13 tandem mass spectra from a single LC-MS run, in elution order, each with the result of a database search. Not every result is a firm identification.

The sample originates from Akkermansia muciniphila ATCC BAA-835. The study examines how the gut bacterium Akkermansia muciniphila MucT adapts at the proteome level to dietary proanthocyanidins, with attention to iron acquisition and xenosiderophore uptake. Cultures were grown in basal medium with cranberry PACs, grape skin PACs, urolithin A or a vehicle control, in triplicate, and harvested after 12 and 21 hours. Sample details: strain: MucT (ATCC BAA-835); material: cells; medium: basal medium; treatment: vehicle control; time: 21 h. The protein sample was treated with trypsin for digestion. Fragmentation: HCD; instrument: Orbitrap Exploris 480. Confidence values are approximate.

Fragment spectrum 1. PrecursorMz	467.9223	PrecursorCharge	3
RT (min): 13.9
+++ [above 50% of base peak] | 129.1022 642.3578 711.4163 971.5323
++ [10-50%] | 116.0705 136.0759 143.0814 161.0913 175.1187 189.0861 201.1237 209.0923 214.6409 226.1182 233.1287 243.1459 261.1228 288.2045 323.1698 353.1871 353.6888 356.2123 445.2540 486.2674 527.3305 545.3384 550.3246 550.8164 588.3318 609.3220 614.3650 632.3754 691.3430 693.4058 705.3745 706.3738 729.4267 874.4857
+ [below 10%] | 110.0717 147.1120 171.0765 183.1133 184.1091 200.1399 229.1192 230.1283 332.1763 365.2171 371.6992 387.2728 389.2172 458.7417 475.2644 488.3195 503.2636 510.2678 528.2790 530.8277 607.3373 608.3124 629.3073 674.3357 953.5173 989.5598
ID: not identified

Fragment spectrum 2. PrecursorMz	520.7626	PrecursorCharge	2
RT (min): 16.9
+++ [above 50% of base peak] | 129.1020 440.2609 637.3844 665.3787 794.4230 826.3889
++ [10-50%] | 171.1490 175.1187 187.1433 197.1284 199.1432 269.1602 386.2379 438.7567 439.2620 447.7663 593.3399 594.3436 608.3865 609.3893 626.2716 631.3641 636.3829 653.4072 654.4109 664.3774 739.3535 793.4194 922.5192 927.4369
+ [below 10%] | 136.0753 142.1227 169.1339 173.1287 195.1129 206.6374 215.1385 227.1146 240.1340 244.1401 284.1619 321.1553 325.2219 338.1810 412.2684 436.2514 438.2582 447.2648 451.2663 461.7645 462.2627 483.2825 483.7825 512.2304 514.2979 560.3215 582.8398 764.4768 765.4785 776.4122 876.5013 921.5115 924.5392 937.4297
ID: LTSINC[+71.0371]YR (strong, 90%)
Formula: C44H73N13O14S
Marked peaks: Y immonium at 136.08 | y1 at 175.12 | a2 at 187.14 | b2-H2O at 197.13 | b2 at 215.14 | b3-H2O at 284.16 | y2-NH3 at 321.16 | y2 at 338.18 | y3 at 512.23 | y4 at 626.27 | y5 at 739.35 | y6 at 826.39 | y7 at 927.44

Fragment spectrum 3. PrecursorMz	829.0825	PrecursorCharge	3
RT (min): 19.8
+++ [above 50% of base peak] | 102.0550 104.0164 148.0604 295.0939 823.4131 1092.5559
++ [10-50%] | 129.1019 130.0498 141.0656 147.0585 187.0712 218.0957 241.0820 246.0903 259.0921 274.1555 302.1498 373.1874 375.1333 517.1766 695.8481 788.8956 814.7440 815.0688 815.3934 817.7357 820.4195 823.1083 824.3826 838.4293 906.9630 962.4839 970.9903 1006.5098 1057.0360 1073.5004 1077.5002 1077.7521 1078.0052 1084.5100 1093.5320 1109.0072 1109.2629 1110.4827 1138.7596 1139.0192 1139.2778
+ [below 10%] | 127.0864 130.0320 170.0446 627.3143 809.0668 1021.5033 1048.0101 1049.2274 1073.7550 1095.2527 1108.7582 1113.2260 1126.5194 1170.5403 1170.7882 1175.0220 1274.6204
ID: [+26.0157]-QFATAQHVSVHGYNGRETLTSR (very weak, 35%); or something else (moderate, 65%)
Marked peaks: E immonium at 102.06 | a1 at 127.09 | a2 at 274.16 | b2 at 302.15 | b3 at 373.19 | y11++ at 627.31 | y12++ at 695.85 | y14++ at 788.90 | p-NH3+++ at 823.41 | y15++ at 838.43 | y16++ at 906.96 | y17-NH3++ at 962.48 | y17++ at 970.99 | y18++ at 1006.51 | y19++ at 1057.04 | y20++ at 1092.56

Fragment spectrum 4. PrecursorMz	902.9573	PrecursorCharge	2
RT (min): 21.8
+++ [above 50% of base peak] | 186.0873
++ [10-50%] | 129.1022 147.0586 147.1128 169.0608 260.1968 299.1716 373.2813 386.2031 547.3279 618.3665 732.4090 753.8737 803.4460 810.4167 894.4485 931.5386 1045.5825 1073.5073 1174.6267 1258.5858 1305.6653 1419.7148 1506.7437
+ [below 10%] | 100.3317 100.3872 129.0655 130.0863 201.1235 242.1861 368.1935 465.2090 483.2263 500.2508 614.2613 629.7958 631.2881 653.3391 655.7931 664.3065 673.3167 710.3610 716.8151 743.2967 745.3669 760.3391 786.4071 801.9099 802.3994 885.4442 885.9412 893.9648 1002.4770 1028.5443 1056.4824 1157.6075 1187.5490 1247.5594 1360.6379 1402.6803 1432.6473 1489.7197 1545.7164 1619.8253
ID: GQISNMENKANAC[+71.0371]ILK (strong, 90%)
Formula: C74H129N23O25S2
Marked peaks: y1-H2O at 129.10 | y1-NH3 at 130.09 | y1 at 147.11 | b2-NH3 at 169.06 | b2 at 186.09 | internal IS at 201.12 | y2-H2O at 242.19 | y2 at 260.20 | b3 at 299.17 | b4-H2O at 368.19 | y3 at 373.28 | b4 at 386.20 | b5 at 500.25 | y4 at 547.33 | b6-NH3 at 614.26 | y5 at 618.37 | b12++ at 629.80 | b6 at 631.29 | y11++ at 653.34 | y12++ at 710.36 | b13++ at 716.82 | y6 at 732.41 | b7-NH3 at 743.30 | y13-NH3++ at 745.37 | y13++ at 753.87 | y14-NH3++ at 801.91 | y7 at 803.45 | y14++ at 810.42 | p-NH3++ at 894.45 | y8 at 931.54 | b9 at 1002.48 | y9 at 1045.58 | b10-NH3 at 1056.48 | b10 at 1073.51 | y10-NH3 at 1157.61 | y10 at 1174.63 | b11 at 1187.55 | b12 at 1258.59 | y11 at 1305.67 | y12-NH3 at 1402.68 | y12 at 1419.71 | y13-NH3 at 1489.72 | y13 at 1506.74 | b14 at 1545.72 | y14 at 1619.83

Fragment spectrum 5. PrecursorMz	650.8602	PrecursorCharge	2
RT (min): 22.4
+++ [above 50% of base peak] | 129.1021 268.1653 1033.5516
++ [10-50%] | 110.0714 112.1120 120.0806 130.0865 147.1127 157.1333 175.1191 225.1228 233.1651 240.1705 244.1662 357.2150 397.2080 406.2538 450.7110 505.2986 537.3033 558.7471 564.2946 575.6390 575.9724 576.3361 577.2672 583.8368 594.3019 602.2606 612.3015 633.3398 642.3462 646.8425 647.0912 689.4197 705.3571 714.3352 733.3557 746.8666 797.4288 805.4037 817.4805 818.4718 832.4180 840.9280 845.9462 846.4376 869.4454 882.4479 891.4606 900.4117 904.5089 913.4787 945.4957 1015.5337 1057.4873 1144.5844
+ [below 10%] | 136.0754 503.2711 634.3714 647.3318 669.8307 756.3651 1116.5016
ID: [+26.0157]-LQESGALAGSTLK (strong, 90%)
Marked peaks: a1 at 112.11 | y1-H2O at 129.10 | y1-NH3 at 130.09 | y1 at 147.11 | a2 at 240.17 | b2 at 268.17 | b3 at 397.21 | y5 at 505.30 | y6 at 576.34 | b6 at 612.30 | p-NH3++ at 642.35 | y7 at 689.42 | y9 at 817.48 | y10 at 904.51 | y11-H2O at 1015.53 | y11 at 1033.55 | y12-NH3 at 1144.58

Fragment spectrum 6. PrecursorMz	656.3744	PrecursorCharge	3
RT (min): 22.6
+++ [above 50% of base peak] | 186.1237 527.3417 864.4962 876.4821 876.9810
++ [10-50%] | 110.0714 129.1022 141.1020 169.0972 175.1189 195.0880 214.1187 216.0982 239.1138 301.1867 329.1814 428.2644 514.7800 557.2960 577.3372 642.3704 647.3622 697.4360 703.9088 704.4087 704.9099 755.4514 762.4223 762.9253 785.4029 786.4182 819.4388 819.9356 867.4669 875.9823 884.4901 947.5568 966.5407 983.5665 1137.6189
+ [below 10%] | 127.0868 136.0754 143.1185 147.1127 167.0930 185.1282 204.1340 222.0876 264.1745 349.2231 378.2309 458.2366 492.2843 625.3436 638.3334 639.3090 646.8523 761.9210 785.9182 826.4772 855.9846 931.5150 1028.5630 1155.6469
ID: THPLFLKLRDDNALQGK isolated at M+1 (weak, 55%); or something else (weak, 45%)
Marked peaks: H immonium at 110.07 | y1-H2O at 129.10 | y1 at 147.11 | y2-H2O at 186.12 | y2 at 204.13 | b2 at 239.11 | y15-NH3++ at 855.98 | y15++ at 864.50

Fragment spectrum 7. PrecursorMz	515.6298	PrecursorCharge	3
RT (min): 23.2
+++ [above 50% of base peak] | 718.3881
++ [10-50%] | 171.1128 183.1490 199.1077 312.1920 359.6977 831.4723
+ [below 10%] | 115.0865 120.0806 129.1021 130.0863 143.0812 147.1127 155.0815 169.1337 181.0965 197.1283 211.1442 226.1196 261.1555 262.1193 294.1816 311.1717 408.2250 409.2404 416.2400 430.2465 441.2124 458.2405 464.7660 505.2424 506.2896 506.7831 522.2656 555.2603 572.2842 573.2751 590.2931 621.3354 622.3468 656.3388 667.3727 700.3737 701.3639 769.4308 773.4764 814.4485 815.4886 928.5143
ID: AAESGKQVTALVELK isolated at M+1 (weak, 60%); or something else (weak, 40%)
Marked peaks: a2 at 115.09 | y1-H2O at 129.10 | y1-NH3 at 130.09 | b2 at 143.08 | y1 at 147.11 | y7 at 773.48

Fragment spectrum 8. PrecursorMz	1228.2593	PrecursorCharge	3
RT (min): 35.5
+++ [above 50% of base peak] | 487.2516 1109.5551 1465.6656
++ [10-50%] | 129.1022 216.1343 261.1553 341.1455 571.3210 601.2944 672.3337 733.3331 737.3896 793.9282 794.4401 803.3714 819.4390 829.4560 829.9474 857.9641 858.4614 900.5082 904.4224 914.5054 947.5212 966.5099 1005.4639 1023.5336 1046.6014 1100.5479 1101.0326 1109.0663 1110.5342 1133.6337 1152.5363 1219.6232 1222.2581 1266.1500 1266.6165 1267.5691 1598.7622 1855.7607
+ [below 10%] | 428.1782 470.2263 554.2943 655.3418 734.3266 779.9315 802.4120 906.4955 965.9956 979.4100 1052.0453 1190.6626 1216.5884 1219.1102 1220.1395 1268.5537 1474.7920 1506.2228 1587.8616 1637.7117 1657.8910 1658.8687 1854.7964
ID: SKNQLTFKVSGPADIAGICN[+0.9840]GDPTDFTTMANPENK (strong, 90%); or SKNQLTFKVSGPADIAGICNGDPTDFTTMANPENK isolated at M+1 (very weak, 5%)
A deamidated peptide is hard to tell from a heavier isotope of the unmodified one.
Formula: C157H248N42O56S2
Marked peaks, assuming the first: y1-H2O at 129.10 | b2 at 216.13 | y2 at 261.16 | internal NPE at 341.15 | y4-NH3 at 470.23 | y4 at 487.25 | b5-NH3 at 554.29 | b5 at 571.32 | y5 at 601.29 | b6-NH3 at 655.34 | y6 at 672.33 | y13++ at 733.33 | b14++ at 737.39 | b15++ at 793.93 | b7-NH3 at 802.41 | y7 at 803.37 | b7 at 819.44 | b16++ at 829.46 | b17++ at 857.96 | b17++ M+1 at 858.46 | y8 at 904.42 | b18++ at 914.51 | b8 at 947.52 | b19++ at 966.00 | y9 at 1005.46 | b20++ at 1023.53 | b9 at 1046.60 | b21++ at 1052.05 | b22-H2O++ at 1100.55 | b22-NH3++ at 1101.03 | b22++ at 1109.56 | b10 at 1133.63 | y10 at 1152.54 | b11 at 1190.66 | p-H2O+++ at 1222.26 | y11 at 1267.57 | y13 at 1465.67 | b29++ at 1506.22 | b31++ at 1598.76 | y15 at 1637.71 | b16 at 1657.89 | y17 at 1855.76

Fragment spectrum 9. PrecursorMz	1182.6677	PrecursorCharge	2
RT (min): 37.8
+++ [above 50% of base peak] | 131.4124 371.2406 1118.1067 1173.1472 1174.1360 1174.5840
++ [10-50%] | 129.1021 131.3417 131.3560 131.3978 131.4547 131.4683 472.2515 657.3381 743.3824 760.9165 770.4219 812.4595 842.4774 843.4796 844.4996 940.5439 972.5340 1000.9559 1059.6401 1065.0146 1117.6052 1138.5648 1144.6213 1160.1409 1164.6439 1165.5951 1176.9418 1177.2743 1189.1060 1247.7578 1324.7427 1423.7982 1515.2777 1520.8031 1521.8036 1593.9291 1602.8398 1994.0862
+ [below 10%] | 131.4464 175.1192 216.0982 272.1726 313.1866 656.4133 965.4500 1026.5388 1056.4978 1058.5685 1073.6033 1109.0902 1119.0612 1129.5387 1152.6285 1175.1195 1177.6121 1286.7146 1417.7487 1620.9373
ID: MNPSKVIGLVALAEKPGLGEALR isolated at M+1 (moderate, 80%); or something else (very weak, 20%)
Marked peaks: y1 at 175.12 | b6 at 657.34 | b7 at 770.42 | y8 at 812.46 | y21++ at 1059.64 | y13 at 1324.74 | b14 at 1423.80 | y16 at 1593.93

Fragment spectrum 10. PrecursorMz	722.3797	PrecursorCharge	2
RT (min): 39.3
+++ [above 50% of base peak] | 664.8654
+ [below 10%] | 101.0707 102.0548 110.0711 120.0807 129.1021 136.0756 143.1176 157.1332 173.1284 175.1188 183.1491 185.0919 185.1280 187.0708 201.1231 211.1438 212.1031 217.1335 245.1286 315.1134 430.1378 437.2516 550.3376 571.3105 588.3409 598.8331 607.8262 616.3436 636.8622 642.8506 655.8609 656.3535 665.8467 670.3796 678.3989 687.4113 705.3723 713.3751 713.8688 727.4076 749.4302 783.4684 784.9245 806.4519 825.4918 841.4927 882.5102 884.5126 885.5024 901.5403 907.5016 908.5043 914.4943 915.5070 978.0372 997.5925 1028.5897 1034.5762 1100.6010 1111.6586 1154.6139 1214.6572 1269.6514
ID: DPNCLTIVWARR (very strong, 99%)
Formula: C63H102N20O17S
Marked peaks: y1 at 175.12 | a2 at 185.09 | internal PN at 212.10 | internal PNC at 315.11 | b4 at 430.14 | y4-NH3 at 571.31 | y4 at 588.34 | y10-NH3++ at 607.83 | y10++ at 616.34 | y11-H2O++ at 655.86 | y11-NH3++ at 656.35 | y11++ at 664.87 | y5-NH3 at 670.38 | y5 at 687.41 | p-H2O++ at 713.38 | p-NH3++ at 713.87 | y6-NH3 at 783.47 | y7-NH3 at 884.51 | y7 at 901.54 | y8-NH3 at 997.59 | y9-NH3 at 1100.60 | y10-NH3 at 1214.66 | b11 at 1269.65

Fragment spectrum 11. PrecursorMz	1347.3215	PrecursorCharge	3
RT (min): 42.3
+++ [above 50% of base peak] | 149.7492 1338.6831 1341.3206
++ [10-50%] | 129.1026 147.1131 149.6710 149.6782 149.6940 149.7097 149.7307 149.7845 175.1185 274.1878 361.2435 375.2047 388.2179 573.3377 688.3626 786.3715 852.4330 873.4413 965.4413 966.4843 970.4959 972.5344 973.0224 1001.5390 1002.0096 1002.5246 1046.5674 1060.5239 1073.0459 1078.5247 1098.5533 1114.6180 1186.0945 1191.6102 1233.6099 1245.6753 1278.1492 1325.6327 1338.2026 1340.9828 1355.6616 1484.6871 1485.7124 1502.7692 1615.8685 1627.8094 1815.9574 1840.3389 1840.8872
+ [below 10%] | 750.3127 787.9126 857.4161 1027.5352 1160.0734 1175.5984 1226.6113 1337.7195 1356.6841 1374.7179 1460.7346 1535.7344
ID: ISRENADALGAGAEEPSPEAAALDENATLEERVWDTLK isolated at M+1 (very strong, 99%)
Formula: C171H272N48O65
Marked peaks: y1-H2O at 129.10 | y1 at 147.11 | y3 at 361.24 | b7 at 786.37 | y13++ at 787.91 | y14++ at 852.43 | b8 at 857.42 | y16++ at 966.48 | b9 at 970.50 | y17++ at 1002.01 | b10 at 1027.54 | y8 at 1046.57 | y19++ at 1073.05 | b11 at 1098.55 | y9 at 1175.60 | y21++ at 1186.09 | b13 at 1226.61 | y23++ at 1278.15 | b27++ at 1325.63 | p-H2O+++ at 1340.98 | p-NH3+++ at 1341.32 | b14 at 1355.66 | b15 at 1484.69

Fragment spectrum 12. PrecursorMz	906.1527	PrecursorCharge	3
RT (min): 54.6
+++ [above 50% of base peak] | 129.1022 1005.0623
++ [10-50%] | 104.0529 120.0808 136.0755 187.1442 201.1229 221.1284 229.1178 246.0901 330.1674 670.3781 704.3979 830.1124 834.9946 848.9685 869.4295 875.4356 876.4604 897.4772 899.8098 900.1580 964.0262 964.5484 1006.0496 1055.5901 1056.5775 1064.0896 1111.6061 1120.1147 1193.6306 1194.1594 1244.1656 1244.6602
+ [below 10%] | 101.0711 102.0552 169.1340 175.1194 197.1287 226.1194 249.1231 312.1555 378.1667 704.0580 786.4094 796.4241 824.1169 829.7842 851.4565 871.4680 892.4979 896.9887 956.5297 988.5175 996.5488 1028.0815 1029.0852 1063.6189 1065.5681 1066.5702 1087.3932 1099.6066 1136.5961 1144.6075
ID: VETFETPQDAAKALAGEVAELIRTR isolated at M+1 (strong, 90%)
Formula: C118H195N33O40
Marked peaks: Q immonium at 101.07 | E immonium at 102.06 | F immonium at 120.08 | y1 at 175.12 | a2 at 201.12 | b2 at 229.12 | b3-H2O at 312.16 | b3 at 330.17 | internal ETF at 378.17 | y23+++ at 829.78 | y23+++ M+1 at 830.11 | y16++ at 834.99 | y17++ at 892.50 | p-H2O+++ at 899.81 | y18++ at 956.53 | y19-NH3++ at 996.55 | y19++ at 1005.06 | y20++ at 1055.59 | y21-NH3++ at 1111.61 | y21++ at 1120.11 | y22++ at 1193.63 | y23++ at 1244.17 | y23++ M+1 at 1244.66

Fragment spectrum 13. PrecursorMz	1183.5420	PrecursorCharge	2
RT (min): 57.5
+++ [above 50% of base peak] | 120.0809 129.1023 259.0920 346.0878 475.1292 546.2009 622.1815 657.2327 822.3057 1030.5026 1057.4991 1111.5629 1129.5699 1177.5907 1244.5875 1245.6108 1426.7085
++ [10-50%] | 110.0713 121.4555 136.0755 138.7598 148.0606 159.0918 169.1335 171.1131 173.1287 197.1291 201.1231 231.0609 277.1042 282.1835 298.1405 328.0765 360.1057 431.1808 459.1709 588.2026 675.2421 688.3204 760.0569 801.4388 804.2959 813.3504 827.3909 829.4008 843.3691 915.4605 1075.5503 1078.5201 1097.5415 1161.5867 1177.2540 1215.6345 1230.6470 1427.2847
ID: VALGFAGGQNDVDLSVSLDDDEE isolated at M+1 (strong, 90%)
Formula: C99H153N25O42
Marked peaks: F immonium at 120.08 | y1 at 148.06 | b2 at 171.11 | y2-H2O at 259.09 | y2 at 277.10 | internal DDD at 346.09 | internal DDE at 360.11 | internal SLDD at 431.18 | internal LDDD at 459.17 | internal DDDE at 475.13 | y5 at 622.18 | b9 at 801.44 | y7-H2O at 804.30 | y7 at 822.31 | b10 at 915.46 | b11 at 1030.50 | b12-H2O at 1111.56 | b12 at 1129.57 | b13 at 1244.59 | b15-H2O at 1426.71